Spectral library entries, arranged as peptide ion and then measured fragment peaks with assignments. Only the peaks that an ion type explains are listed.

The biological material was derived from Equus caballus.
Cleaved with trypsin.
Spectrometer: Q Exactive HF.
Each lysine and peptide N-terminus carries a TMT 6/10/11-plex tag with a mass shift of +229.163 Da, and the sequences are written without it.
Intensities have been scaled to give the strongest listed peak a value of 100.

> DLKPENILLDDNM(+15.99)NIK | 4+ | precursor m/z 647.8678
227.102 4 int. PE
230.170 33 whole tag
262.085 3 int. NM(+15.99)
341.145 4 int. PEN
345.197 12 b1
376.275 100 y1
408.273 19 b3^2
471.349 2 y2-H2O
489.359 24 y2
521.320 12 b5^2
578.342 74 b6^2
586.375 5 y3-NH3
603.402 22 y3
634.884 57 b7^2
691.426 41 b8^2
747.968 11 b9^2
805.481 12 b10^2
815.538 5 b3
862.995 14 b11^2
911.011 3 b12-H2O^2
920.016 7 b12^2
Posterior probability: 0.99

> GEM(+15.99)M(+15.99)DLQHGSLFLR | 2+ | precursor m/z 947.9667
110.072 26 Imm-H
175.119 75 y1
230.170 75 whole tag
287.191 24 b1
288.203 9 y2
388.239 58 a2
416.234 53 b2
435.271 10 y3
499.271 14 b3-CH4SO
548.355 10 y4
657.835 12 y11-H2O^2
666.840 11 y11^2
692.408 27 y6
761.333 28 b5-CH4SO
812.440 9 y7-NH3
829.467 31 y7
915.971 100 precursor-CH4SO^2
957.526 15 y8
1002.475 14 b7-CH4SO
1070.609 83 y9
1185.637 21 y10
1268.671 14 y11-CH4SO
Posterior probability: 0.99

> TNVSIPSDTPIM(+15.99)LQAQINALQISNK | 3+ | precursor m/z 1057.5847
183.149 8 int. IP-CO
200.103 7 int. QA
211.144 8 int. IP
230.170 26 whole tag
233.132 6 int. IM(+15.99)-CO
242.150 9 int. LQ
261.127 6 int. IM(+15.99)
299.171 8 int. INA
300.119 5 int. PSD
313.187 5 int. LQA
328.161 4 int. QAQ
331.218 3 b1
358.179 32 int. PIM(+15.99)
376.275 16 y1
389.185 8 int. M(+15.99)LQ
401.166 9 int. PSDT
427.230 5 int. AQIN
445.260 6 b2
471.263 5 int. PIM(+15.99)L
490.318 16 y2
516.334 6 a3
544.329 13 b3
577.350 51 y3
599.321 8 int. PIM(+15.99)LQ
611.303 4 int. PSDTPI
613.350 7 b4-H2O
631.360 40 b4
670.360 3 int. PIM(+15.99)LQA
690.434 29 y4
716.449 16 a5
726.434 18 b5-H2O
744.444 100 b5
801.466 7 y5-NH3
818.493 26 y5
928.529 4 b7
931.576 19 y6
1002.614 12 y7
1043.556 25 b8
1099.633 5 y8-NH3
1116.658 30 y8
1126.593 7 b9-H2O
1144.604 40 b9
1229.740 12 y9
1340.776 4 y10-NH3
1354.741 9 b11
1357.801 8 y10
1428.837 9 y11
1501.777 4 b12
1556.896 3 y12
Posterior probability: 0.99